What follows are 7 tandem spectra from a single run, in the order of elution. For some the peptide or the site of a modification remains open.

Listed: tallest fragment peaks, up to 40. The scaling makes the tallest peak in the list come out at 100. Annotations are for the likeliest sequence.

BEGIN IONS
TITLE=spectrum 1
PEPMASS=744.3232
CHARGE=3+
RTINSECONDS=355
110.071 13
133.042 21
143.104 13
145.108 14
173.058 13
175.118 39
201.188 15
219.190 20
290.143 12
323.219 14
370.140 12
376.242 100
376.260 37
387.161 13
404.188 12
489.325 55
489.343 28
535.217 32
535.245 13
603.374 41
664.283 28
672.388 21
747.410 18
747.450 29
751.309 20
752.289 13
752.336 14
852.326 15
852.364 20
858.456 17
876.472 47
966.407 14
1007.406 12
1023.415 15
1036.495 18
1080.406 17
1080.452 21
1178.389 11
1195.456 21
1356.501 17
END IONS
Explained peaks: 133.04: C(cam) immonium; 175.12: y1; 290.14: y2; 387.16: y3-NH3; 404.19: y3; 489.33: b2; 603.37: b3; 664.28: y5; 672.39: b4-H2O; 751.31: y6; 852.36: y7; 858.46: b6-H2O; 876.47: b6; 966.41: y8; 1023.42: y9; 1036.50: b7; 1080.45: y10; 1195.46: y11
Likeliest peptide: (itraq8)-AINSGEC(cam)N(deam)GGNTSEMNDR
Confidence: 90%
Close rivals: none
Formula: C78[13C]7H139N28[15N]O37S2
Mass error: -2.5 ppm
Bond coverage: 13 of 17
Protein: chitinase (Ahy_A08g039016, A0A445BVD0)

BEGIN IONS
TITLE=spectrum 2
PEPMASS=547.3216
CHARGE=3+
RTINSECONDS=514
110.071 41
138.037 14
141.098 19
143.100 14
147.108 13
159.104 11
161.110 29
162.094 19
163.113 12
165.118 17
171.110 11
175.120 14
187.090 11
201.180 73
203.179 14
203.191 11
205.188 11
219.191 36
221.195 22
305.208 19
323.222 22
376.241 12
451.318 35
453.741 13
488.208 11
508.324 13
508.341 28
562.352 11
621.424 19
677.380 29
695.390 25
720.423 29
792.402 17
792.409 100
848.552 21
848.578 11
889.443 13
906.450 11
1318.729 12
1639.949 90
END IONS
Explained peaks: 451.32: y1; 453.74: b5++; 508.34: y2; 562.35: b2; 621.42: y3; 677.38: b3; 792.41: b4; 848.55: y5; 889.44: b5-NH3; 906.45: b5; 1639.95: prec
Likeliest peptide: (itraq8)-TRDN(deam)NLLGK(itraq8)
Confidence: 95%
Close rivals: none
Formula: C56[13C]14H122N20[15N]2O22
Mass error: -5.2 ppm
Bond coverage: 7 of 8

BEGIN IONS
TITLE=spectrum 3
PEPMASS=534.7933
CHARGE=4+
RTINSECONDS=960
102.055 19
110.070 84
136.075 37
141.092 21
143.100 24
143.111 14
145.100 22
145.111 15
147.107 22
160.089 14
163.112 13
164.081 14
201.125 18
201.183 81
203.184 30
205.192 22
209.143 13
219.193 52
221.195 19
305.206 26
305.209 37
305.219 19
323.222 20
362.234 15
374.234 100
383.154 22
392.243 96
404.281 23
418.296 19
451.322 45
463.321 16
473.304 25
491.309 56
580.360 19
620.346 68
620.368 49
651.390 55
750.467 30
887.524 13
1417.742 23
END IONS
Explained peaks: 102.06: E immonium; 110.07: H immonium; 392.24: b1; 451.32: y1; 463.32: a2; 473.30: b2-H2O; 491.31: b2; 580.36: y2; 620.35: b3; 651.39: y3; 750.47: y4; 887.52: y5; 1417.74: y10
Likeliest peptide: (itraq8)-SVEVN(deam)GINMHVAEK(itraq8)
Confidence: 80%
Close rivals: (itraq8)-SVEVNGIN(deam)MHVAEK(itraq8) (10%)

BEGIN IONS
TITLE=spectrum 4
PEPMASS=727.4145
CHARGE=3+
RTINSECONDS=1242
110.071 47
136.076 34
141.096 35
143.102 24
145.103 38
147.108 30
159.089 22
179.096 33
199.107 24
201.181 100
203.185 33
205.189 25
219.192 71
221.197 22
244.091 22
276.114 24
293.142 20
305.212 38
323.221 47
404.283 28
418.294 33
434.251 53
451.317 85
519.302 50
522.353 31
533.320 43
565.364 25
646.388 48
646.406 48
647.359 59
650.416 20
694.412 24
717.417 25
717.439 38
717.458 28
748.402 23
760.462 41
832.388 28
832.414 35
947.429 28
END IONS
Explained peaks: 305.21: cleaved tag; 434.25: b1; 451.32: y1; 522.35: y2; 533.32: b2; 646.41: b3; 650.42: y3; 717.44: b4
Likeliest peptide: (itraq8)-EVIAVN(deam)QDSLGVQAK(itraq8)
Confidence: 65%
Close rivals: (itraq8)-EVIAVNQ(deam)DSLGVQAK(itraq8) (15%); (itraq8)-EVIAVNQDSLGVQAK(itraq8) isolated at M+1 (10%)

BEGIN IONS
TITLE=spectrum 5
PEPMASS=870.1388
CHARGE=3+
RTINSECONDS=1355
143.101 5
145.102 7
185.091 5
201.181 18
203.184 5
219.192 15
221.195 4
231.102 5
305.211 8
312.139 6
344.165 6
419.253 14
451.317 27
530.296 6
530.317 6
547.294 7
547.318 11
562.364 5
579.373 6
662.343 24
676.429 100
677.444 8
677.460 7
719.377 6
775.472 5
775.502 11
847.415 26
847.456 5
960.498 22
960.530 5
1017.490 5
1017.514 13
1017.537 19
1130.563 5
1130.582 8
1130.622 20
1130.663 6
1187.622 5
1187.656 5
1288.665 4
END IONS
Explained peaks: 305.21: cleaved tag; 419.25: b1; 451.32: y1; 530.30: b2-NH3; 547.32: b2; 579.37: y2; 662.34: b3; 676.43: y3; 775.50: y4; 847.42: b5; 960.50: b6; 1017.54: b7; 1130.62: b8; 1187.62: b9; 1288.67: b10
Likeliest peptide: (itraq8)-NQN(deam)GQLGLGTTEDSLVPQK(itraq8)
Confidence: 98%
Close rivals: none
Formula: C97[13C]14H186N30[15N]2O39
Mass error: -0.8 ppm
Bond coverage: 13 of 18

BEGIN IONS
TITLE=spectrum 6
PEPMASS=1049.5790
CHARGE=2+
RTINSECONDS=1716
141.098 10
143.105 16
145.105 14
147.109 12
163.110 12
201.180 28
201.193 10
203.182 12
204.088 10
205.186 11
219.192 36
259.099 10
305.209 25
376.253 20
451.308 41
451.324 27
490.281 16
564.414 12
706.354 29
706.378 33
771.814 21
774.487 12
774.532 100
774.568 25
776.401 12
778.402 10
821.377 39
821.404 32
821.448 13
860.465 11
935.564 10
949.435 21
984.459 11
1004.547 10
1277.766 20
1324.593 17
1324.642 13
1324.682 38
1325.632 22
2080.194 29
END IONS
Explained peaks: 376.25: b1; 451.32: y1; 564.41: y2; 706.38: b4; 774.53: y4; 821.40: b5; 949.44: b6; 1277.77: y8; 1324.64: b9
Likeliest peptide: (itraq8)-ANTDN(deam)QFIDPLLK(itraq8)
Confidence: 98%
Close rivals: none
Formula: C80[13C]14H152N22[15N]2O29
Mass error: -6.3 ppm
Bond coverage: 7 of 12
Protein: acetyl-CoA carboxytransferase (accA1, E6Y6R8)

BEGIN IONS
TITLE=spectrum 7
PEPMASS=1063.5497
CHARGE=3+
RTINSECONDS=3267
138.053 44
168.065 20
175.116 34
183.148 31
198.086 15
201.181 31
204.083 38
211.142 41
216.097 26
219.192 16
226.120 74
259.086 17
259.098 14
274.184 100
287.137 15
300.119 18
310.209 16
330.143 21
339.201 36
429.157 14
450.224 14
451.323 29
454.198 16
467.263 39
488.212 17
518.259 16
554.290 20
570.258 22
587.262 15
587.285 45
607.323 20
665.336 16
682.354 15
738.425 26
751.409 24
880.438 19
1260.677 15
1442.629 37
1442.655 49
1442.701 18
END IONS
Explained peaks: 175.12: y1; 274.18: y2; 287.14: int(ASQ); 330.14: int(SQN); 339.20: int(IPQ); 467.26: int(PQLQ); 488.21: b5; 518.26: y4; 570.26: b6-NH3; 587.29: b6; 665.34: y5; 682.35: b7-H2O; 1442.66: y12
Likeliest peptide: SASQNVIPQLQSALPLVGQTEFNTFEDVR
Confidence: 90%
Close rivals: none
Formula: C140H222N38O47
Mass error: +3.9 ppm
Bond coverage: 7 of 28
Protein: Lipoxygenase (Ahy_B09g095845, A0A444XH89)

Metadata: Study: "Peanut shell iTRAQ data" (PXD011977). Sample from Arachis hypogaea. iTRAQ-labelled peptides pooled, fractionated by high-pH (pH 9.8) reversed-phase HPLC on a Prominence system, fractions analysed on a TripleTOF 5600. Sample details: run type: fraction series; material: shell; extract: high-pH reversed-phase peptide fraction; itraq channels: mixed treatment conditions. Digestion was done with trypsin. Analysis was carried out on TripleTOF 5600.